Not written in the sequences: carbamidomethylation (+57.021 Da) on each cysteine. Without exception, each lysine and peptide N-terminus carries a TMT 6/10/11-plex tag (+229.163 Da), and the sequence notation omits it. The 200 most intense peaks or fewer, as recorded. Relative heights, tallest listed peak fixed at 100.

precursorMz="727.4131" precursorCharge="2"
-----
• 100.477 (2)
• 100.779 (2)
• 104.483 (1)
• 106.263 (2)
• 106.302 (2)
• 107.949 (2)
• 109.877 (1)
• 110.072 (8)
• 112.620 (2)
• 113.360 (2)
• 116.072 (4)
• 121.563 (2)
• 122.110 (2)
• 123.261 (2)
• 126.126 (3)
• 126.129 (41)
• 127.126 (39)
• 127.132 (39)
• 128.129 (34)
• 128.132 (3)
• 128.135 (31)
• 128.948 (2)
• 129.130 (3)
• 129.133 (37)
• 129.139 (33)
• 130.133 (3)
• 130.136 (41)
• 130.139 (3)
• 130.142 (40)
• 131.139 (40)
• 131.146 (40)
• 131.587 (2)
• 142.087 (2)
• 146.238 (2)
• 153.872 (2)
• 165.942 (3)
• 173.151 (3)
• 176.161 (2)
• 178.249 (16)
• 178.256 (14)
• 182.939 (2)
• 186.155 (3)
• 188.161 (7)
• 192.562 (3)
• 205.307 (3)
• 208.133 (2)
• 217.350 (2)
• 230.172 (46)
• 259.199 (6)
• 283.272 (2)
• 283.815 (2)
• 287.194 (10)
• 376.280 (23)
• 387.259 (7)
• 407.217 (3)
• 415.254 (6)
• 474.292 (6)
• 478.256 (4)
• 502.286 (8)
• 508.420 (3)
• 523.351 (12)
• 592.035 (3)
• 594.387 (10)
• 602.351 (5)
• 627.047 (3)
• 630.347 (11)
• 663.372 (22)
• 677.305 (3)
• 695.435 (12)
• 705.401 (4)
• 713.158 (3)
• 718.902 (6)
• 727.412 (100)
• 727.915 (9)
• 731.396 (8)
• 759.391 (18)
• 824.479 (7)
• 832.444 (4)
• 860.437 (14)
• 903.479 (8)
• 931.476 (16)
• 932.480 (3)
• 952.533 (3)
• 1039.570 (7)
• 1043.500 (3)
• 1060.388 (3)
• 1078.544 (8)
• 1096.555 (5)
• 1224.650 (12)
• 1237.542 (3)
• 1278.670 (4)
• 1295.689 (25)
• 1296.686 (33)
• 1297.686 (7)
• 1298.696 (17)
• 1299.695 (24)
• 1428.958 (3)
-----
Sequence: GQSQETAFK (confidence 99%)
Mods: only the fixed ones
Elemental formula: C58[13C]8H106N14[15N]2O20
Mass error: +9.5 ppm
Bonds covered: 8 of 8
From protein: Flagellar Assembly Protein A N-terminal region domain-containing protein (Dhaf_4099, B8FTL6)
Taxon: Desulfitobacterium hafniense
Order not shown by the fragments: none
Fragment annotation: 126.126 reporter, 126.129 reporter, 127.126 reporter, 127.132 reporter, 128.129 reporter, 128.132 reporter, 128.135 reporter, 129.130 reporter, 129.133 reporter, 129.139 reporter, 130.133 reporter, 130.136 reporter, 130.139 reporter, 130.142 reporter, 131.139 reporter, 131.146 reporter, 230.172 whole tag, 259.199 a1, 287.194 b1, 376.280 y1, 387.259 a2, 415.254 b2, 474.292 a3, 502.286 b3, 523.351 y2, 594.387 y3, 602.351 a4, 630.347 b4, 695.435 y4, 718.902 p-17(2+), 727.412 p(2+), 727.915 p(2+)+i, 731.396 a5, 759.391 b5, 824.479 y5, 832.444 a6, 860.437 b6, 903.479 a7, 931.476 b7, 932.480 b7+i, 952.533 y6, 1039.570 y7, 1078.544 b8

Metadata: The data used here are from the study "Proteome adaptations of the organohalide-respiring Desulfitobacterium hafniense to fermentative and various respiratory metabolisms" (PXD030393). The sample was obtained from Desulfitobacterium hafniense DCB-2. The sample: strain: DCB-2; material: cells; extract: OFF-Gel peptide fraction; fraction: 04. The peptides result from digestion with trypsin. Acquisition details: instrument Orbitrap Fusion Lumos, fragmentation HCD.